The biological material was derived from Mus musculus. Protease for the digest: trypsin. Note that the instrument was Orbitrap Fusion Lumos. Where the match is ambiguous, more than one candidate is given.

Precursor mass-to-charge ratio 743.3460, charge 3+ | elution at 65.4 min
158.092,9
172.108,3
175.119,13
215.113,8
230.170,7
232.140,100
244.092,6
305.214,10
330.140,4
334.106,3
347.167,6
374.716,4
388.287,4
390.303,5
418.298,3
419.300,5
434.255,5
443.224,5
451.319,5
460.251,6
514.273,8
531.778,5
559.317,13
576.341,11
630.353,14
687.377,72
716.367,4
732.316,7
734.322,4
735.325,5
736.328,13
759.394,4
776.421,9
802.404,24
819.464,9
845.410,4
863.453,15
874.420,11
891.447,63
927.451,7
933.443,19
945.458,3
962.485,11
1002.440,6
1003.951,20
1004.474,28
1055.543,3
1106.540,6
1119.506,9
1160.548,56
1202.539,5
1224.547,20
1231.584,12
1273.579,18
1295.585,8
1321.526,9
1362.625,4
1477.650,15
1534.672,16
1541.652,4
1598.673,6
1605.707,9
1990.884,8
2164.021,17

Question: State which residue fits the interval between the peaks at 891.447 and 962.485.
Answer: The peaks are 71.038 apart, matching alanine (A) with residue mass 71.037.

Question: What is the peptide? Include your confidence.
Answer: [TMTpro]-RDAEDAM[Oxidation]DAMDGAVLDGR [99%]

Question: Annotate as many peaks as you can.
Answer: y1-17 (158.092), y1 (175.119), y2-17 (215.113), y2 (232.140), int(DGA) (244.092), intact tag (305.214), y3-17 (330.140), int(DAM[Oxidation]) (334.106), y3 (347.167), y4-17 (443.224), y4 (460.251), y5 (559.317), b2 (576.341), y6 (630.353), y7 (687.377), b4-17 (759.394), b4 (776.421), y8 (802.404), a5 (863.453), b5-17 (874.420), b5 (891.447), y9 (933.443), b6-17 (945.458), b6 (962.485), y10 (1004.474), y11 (1119.506), b8-64 (1160.548), y12-64 (1202.539), b8 (1224.547), b9-64 (1231.584), y13-64 (1273.579), b9 (1295.585), b10-64 (1362.625), b11-64 (1477.650), b12-64 (1534.672), b11 (1541.652), b12 (1598.673), b13-64 (1605.707)

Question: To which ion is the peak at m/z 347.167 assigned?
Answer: The signal at m/z 347.167 corresponds to y3, namely the last 3 residues (DGR), charge 1+.

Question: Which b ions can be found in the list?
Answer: b2, b4, b5, b6, b8, b9, b11 and b12.